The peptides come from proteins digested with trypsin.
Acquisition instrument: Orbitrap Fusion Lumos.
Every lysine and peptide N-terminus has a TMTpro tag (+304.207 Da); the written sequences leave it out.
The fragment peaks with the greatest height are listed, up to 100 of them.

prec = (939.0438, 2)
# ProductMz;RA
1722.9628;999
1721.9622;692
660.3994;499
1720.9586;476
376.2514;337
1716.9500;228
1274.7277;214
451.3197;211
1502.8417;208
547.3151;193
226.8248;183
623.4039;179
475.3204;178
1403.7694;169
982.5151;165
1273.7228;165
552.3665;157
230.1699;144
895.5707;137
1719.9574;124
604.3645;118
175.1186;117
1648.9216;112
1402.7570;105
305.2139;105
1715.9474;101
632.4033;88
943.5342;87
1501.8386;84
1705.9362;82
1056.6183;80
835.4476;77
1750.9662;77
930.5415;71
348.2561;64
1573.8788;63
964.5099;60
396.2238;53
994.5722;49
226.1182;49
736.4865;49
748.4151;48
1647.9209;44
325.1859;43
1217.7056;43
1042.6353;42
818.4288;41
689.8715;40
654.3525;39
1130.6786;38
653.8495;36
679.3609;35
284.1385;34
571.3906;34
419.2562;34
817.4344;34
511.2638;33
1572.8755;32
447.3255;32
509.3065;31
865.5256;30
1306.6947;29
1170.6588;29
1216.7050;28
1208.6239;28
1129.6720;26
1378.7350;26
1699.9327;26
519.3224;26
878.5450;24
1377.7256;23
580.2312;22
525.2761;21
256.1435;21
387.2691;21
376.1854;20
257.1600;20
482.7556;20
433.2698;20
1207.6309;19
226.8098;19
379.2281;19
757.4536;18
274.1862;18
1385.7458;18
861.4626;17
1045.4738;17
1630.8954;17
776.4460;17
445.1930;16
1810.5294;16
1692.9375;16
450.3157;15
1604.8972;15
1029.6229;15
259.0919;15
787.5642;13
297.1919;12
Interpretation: AVEGSSFPQVALLVR
Conf.: 99%
Elemental formula: C79[13C]7H142N20[15N]2O24
Monoisotopic mass: 1876.0743 Da
Intensity explained: 31%
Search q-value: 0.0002
Order taken from the database: P8-Q9
Assigned peaks:
175.1186: y1
257.1600: y2-17
274.1862: y2
305.2139: whole tag
325.1859: PQV internal
348.2561: a1
376.2514: b1
387.2691: y3
396.2238: PQVA internal
447.3255: a2
475.3204: b2
509.3065: PQVAL internal
571.3906: y5
604.3645: b3
748.4151: b5
817.4344: b6-18
835.4476: b6
878.5450: y8-17
895.5707: y8
930.5415: precursor-17^2
964.5099: b7-18
982.5151: b7
1042.6353: y9
1129.6720: y10
1207.6309: b9
1208.6239: b9 13C
1216.7050: y11
1273.7228: y12
1274.7277: y12 13C
1306.6947: b10
1377.7256: b11
1378.7350: b11 13C
1385.7458: y13-17
1402.7570: y13
1403.7694: y13 13C
1501.8386: y14